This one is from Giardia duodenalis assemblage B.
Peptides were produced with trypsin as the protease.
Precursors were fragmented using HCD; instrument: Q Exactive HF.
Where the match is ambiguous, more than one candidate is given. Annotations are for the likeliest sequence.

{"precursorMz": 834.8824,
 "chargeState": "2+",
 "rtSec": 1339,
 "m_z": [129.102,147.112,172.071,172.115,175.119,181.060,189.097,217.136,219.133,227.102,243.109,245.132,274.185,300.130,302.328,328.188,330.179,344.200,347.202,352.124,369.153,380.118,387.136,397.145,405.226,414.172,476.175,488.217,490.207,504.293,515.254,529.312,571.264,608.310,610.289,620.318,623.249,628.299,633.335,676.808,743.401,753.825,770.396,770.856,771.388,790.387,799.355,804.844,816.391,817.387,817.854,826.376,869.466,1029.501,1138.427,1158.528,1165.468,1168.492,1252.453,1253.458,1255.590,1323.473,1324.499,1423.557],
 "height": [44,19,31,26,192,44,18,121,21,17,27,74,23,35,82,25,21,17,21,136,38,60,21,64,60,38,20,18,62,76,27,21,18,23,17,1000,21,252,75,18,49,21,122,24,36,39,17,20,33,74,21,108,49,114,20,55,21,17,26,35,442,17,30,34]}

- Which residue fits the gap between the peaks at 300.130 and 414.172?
  Spacing 114.042 -> asparagine (N), residue mass 114.043.

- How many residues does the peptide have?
  15 amino acid residues.

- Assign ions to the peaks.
  175.119 y1, 274.185 y2, 405.226 y3, 504.293 y4, 633.335 y5, 770.396 y6, 869.466 y7, 1029.501 y8, 515.254 y8^2+, 1158.528 y9, 1255.590 y10, 628.299 y10^2+, 770.856 y13^2+, 799.355 y14^2+, 243.109 b3, 300.130 b4, 414.172 b5, 1165.468 b11, 571.264 y9-17^2+, 676.808 y11-17^2+, 397.145 b5-17, 623.249 b7-17, 826.376 p-17^2+, 172.071 GN internal, 227.102 PE internal

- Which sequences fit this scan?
  AGNGNPEC[Carbamidomethyl]VHEVMVR
P(correct): 99%
Other contenders: n/a

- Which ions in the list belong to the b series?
  b3, b4, b5 and b11.

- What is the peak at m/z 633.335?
  The ion y5 accounts for m/z 633.335: the last 5 residues (EVMVR), charge 1+.